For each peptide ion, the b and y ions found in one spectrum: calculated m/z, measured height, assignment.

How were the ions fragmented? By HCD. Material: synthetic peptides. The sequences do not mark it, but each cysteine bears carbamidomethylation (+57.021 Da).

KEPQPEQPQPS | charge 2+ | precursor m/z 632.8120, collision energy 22
ion at 203.103, 866 = y2
ion at 258.145, 31 = b2
ion at 428.214, 156 = y4
ion at 467.735, 29 = b8^2+
ion at 483.256, 266 = b4
ion at 531.764, 279 = b9^2+
ion at 580.291, 110 = b10^2+
ion at 709.352, 40 = b6
ion at 782.368, 188 = y7
ion at 837.410, 274 = b7
ion at 934.463, 29 = b8
ion at 1007.479, 110 = y9
ion at 1062.521, 1000 = b9

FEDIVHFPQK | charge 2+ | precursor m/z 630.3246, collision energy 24
ion at 147.113, 315 = y1
ion at 275.171, 63 = y2
ion at 277.118, 769 = b2
ion at 328.679, 24 = y5^2+
ion at 372.224, 977 = y3
ion at 378.214, 37 = y6^2+
ion at 392.145, 909 = b3
ion at 434.756, 118 = y7^2+
ion at 444.716, 7 = b7^2+
ion at 492.269, 881 = y8^2+
ion at 493.243, 12 = b8^2+
ion at 505.229, 398 = b4
ion at 519.293, 822 = y4
ion at 556.790, 405 = y9^2+
ion at 604.298, 220 = b5
ion at 656.352, 1000 = y5
ion at 741.357, 520 = b6
ion at 755.420, 854 = y6
ion at 868.504, 262 = y7
ion at 888.425, 551 = b7
ion at 983.531, 974 = y8
ion at 985.478, 44 = b8
ion at 1112.573, 120 = y9
ion at 1113.536, 253 = b9

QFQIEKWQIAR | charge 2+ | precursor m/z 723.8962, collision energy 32
ion at 175.119, 257 = y1
ion at 246.156, 156 = y2
ion at 276.134, 348 = b2
ion at 359.240, 149 = y3
ion at 401.240, 60 = y6^2+
ion at 404.193, 355 = b3
ion at 465.761, 28 = y7^2+
ion at 487.299, 312 = y4
ion at 517.277, 38 = b4
ion at 522.303, 68 = y8^2+
ion at 586.333, 134 = y9^2+
ion at 601.322, 8 = b9^2+
ion at 646.320, 25 = b5
ion at 659.867, 208 = y10^2+
ion at 673.378, 779 = y5
ion at 774.414, 9 = b6
ion at 801.473, 675 = y6
ion at 930.516, 1000 = y7
ion at 960.494, 19 = b7
ion at 1043.600, 680 = y8
ion at 1088.552, 7 = b8
ion at 1171.658, 506 = y9
ion at 1272.674, 9 = b10
ion at 1318.727, 50 = y10

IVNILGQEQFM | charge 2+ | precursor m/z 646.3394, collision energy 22
ion at 150.058, 645 = y1
ion at 297.127, 1000 = y2
ion at 327.203, 755 = b3
ion at 440.287, 730 = b4
ion at 553.371, 580 = b5
ion at 738.451, 268 = b7
ion at 739.308, 431 = y6
ion at 852.392, 613 = y7
ion at 995.552, 875 = b9
ion at 1142.620, 331 = b10

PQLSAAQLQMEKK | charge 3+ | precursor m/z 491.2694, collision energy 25
ion at 147.113, 250 = y1
ion at 226.119, 350 = b2
ion at 275.208, 229 = y2
ion at 332.178, 40 = y5^2+
ion at 339.203, 118 = b3
ion at 388.720, 105 = y6^2+
ion at 404.250, 57 = y3
ion at 426.235, 42 = b4
ion at 452.750, 80 = y7^2+
ion at 488.268, 79 = y8^2+
ion at 497.272, 176 = b5
ion at 523.787, 70 = y9^2+
ion at 535.291, 263 = y4
ion at 567.303, 276 = y10^2+
ion at 568.309, 290 = b6
ion at 623.845, 1000 = y11^2+
ion at 663.348, 327 = b12^2+
ion at 663.349, 327 = y5
ion at 687.874, 366 = y12^2+
ion at 696.367, 339 = b7
ion at 776.433, 265 = y6
ion at 809.452, 60 = b8
ion at 904.492, 51 = y7
ion at 937.510, 40 = b9
ion at 975.529, 31 = y8
ion at 1046.566, 23 = y9
ion at 1133.598, 28 = y10

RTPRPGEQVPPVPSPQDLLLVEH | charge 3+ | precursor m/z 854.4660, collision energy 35
ion at 156.077, 918 = y1
ion at 256.159, 9 = b4^2+
ion at 258.156, 32 = b2
ion at 285.119, 281 = y2
ion at 384.188, 142 = y3
ion at 397.717, 58 = b7^2+
ion at 461.746, 104 = b8^2+
ion at 497.272, 264 = y4
ion at 511.281, 159 = b9^2+
ion at 532.293, 15 = y9^2+
ion at 559.807, 78 = b10^2+
ion at 608.333, 143 = b11^2+
ion at 610.356, 33 = y5
ion at 657.867, 873 = b12^2+
ion at 706.394, 29 = b13^2+
ion at 749.910, 499 = b14^2+
ion at 770.922, 14 = y14^2+
ion at 794.427, 32 = b7
ion at 838.467, 14 = y7
ion at 862.466, 51 = b16^2+
ion at 884.486, 64 = y16^2+
ion at 919.979, 1000 = b17^2+
ion at 922.485, 18 = b8
ion at 976.521, 272 = b18^2+
ion at 977.518, 143 = y18^2+
ion at 1021.554, 52 = b9
ion at 1033.063, 172 = b19^2+
ion at 1063.578, 11 = y9
ion at 1089.605, 125 = b20^2+
ion at 1139.139, 50 = b21^2+
ion at 1203.661, 71 = b22^2+
ion at 1247.663, 21 = y11
ion at 1314.728, 24 = b12
ion at 1540.837, 13 = y14

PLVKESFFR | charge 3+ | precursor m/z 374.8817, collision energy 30
ion at 175.119, 254 = y1
ion at 211.144, 362 = b2
ion at 219.657, 11 = b4^2+
ion at 235.132, 17 = y3^2+
ion at 278.648, 10 = y4^2+
ion at 284.179, 60 = b5^2+
ion at 310.213, 93 = b3
ion at 322.187, 416 = y2
ion at 407.216, 448 = y6^2+
ion at 438.307, 10 = b4
ion at 456.751, 157 = y7^2+
ion at 469.256, 303 = y3
ion at 513.293, 107 = y8^2+
ion at 556.288, 792 = y4
ion at 567.350, 8 = b5
ion at 685.330, 1000 = y5
ion at 813.425, 669 = y6
ion at 912.494, 81 = y7

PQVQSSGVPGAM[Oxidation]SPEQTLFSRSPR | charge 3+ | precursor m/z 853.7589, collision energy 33
ion at 175.119, 57 = y1
ion at 226.119, 1000 = b2
ion at 272.172, 63 = y2
ion at 325.187, 362 = b3
ion at 359.204, 41 = y3
ion at 453.246, 119 = b4
ion at 540.278, 58 = b5
ion at 546.301, 31 = y9^2+
ion at 627.310, 27 = b6
ion at 659.349, 82 = y11^2+
ion at 684.331, 39 = b7
ion at 702.865, 77 = y12^2+
ion at 783.400, 31 = b8
ion at 840.412, 29 = y15^2+
ion at 888.939, 502 = y16^2+
ion at 937.474, 26 = b10
ion at 966.983, 110 = y18^2+
ion at 1010.499, 143 = y19^2+
ion at 1054.016, 251 = y20^2+
ion at 1091.596, 29 = y9
ion at 1118.045, 231 = y21^2+
ion at 1167.579, 234 = y22^2+

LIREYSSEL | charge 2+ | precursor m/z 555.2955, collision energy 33
ion at 132.102, 660 = y1
ion at 227.175, 39 = b2
ion at 261.145, 34 = y2
ion at 348.177, 26 = y3
ion at 381.711, 22 = b6^2+
ion at 383.277, 115 = b3
ion at 425.227, 13 = b7^2+
ion at 489.748, 9 = b8^2+
ion at 512.319, 129 = b4
ion at 675.382, 303 = b5
ion at 762.414, 431 = b6
ion at 849.446, 686 = b7
ion at 883.416, 199 = y7
ion at 978.489, 1000 = b8
ion at 996.500, 64 = y8

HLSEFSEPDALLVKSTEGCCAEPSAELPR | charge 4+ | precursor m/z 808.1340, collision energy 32
ion at 175.119, 61 = y1
ion at 251.150, 165 = b2
ion at 272.172, 103 = y2
ion at 385.214, 327 = y7^2+
ion at 385.256, 47 = y3
ion at 467.225, 11 = b4
ion at 514.298, 68 = y4
ion at 585.336, 83 = y5
ion at 613.788, 37 = b11^2+
ion at 614.293, 35 = b5
ion at 670.330, 39 = b12^2+
ion at 672.367, 145 = y6
ion at 706.350, 9 = y19^3+
ion at 769.420, 1000 = y7
ion at 827.428, 20 = b15^2+
ion at 898.463, 102 = y8
ion at 942.473, 21 = b17^2+
ion at 969.500, 70 = y9
ion at 970.984, 15 = b18^2+
ion at 1050.999, 15 = b19^2+
ion at 1129.531, 20 = y10
ion at 1226.569, 40 = b11
ion at 1231.054, 20 = b22^2+
ion at 1339.653, 32 = b12
ion at 1438.721, 51 = b13

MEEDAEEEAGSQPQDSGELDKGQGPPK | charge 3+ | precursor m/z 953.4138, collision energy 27
ion at 147.113, 102 = y1
ion at 261.090, 529 = b2
ion at 341.218, 233 = y3
ion at 390.133, 192 = b3
ion at 398.240, 247 = y4
ion at 505.160, 124 = b4
ion at 576.197, 224 = b5
ion at 705.240, 203 = b6
ion at 776.884, 1000 = y15^2+
ion at 826.442, 148 = y8
ion at 912.940, 507 = y18^2+
ion at 1012.980, 450 = y20^2+
ion at 1077.501, 444 = y21^2+
ion at 1142.022, 371 = y22^2+
ion at 1177.541, 215 = y23^2+
ion at 1552.760, 221 = y15

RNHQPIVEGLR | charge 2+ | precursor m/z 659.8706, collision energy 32
ion at 175.119, 1000 = y1
ion at 271.151, 146 = b2
ion at 317.164, 65 = b5^2+
ion at 345.224, 879 = y3
ion at 373.706, 182 = b6^2+
ion at 408.210, 126 = b3
ion at 423.241, 128 = b7^2+
ion at 474.267, 60 = y4
ion at 487.762, 94 = b8^2+
ion at 516.273, 279 = b9^2+
ion at 524.799, 76 = y9^2+
ion at 536.269, 370 = b4
ion at 581.820, 92 = y10^2+
ion at 746.406, 175 = b6
ion at 783.472, 688 = y7
ion at 845.474, 144 = b7
ion at 911.531, 230 = y8
ion at 974.517, 584 = b8
ion at 1031.538, 172 = b9
ion at 1048.590, 280 = y9
ion at 1144.622, 293 = b10
ion at 1162.633, 444 = y10